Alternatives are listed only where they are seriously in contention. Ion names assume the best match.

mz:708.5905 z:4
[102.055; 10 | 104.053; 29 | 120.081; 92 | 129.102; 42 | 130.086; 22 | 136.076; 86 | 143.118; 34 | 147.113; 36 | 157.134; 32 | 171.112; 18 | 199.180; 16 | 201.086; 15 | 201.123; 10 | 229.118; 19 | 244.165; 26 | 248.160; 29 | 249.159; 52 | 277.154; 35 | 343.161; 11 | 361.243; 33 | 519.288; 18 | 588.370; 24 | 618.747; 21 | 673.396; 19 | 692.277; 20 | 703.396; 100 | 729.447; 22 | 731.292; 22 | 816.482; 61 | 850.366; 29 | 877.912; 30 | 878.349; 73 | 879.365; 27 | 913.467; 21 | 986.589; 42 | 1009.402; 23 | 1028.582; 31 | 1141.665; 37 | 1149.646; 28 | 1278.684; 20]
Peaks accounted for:
147.113	y1 +K
248.160	y2 +T
361.243	y3 +L
588.370	y5 +QV
703.396	y6 +D
816.482	y7 +I
986.589	y9 +GL
1149.646	y10 +Y
1278.684	y11 +E
731.292	b6
1009.402	b8 +FM
692.277	b12²⁺
129.102	y1-H2O
130.086	y1-NH3
618.747	b11-H2O²⁺
143.118	int AV-CO
171.112	int AV
201.086	int AE
201.123	int VE-CO
229.118	int VE
343.161	int DQV
102.055	imm. E
104.053	imm. M
120.081	imm. F
136.076	imm. Y
Best match: DTERDNFMSSAEAVEYGLIDQVLTK, secure
PTMs: none
Molecular formula: C121H191N31O45S
Calculated monoisotopic mass: 2830.3331 Da
Precursor mass error: -0.1 ppm
Bonds covered: 12 of 24
Stretches of unproven order: D1-N6, F7-M8, S9-E12, A13-V14, G17-L18, Q21-V22

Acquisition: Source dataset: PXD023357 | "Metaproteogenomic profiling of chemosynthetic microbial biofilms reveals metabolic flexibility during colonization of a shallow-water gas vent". Recorded for this sample: organism: microbial mat metagenome (Epsilon- and Gammaproteobacteria); material: filamentous microbial biofilm; setting: shallow-water marine gas vent, about 3 m depth; extract: total protein, Laemmli buffer and urea, in-gel trypsin digest; method: label-free nanoLC-MS/MS, C18, Q Exactive HF, data-dependent acquisition. Digestion was done with trypsin.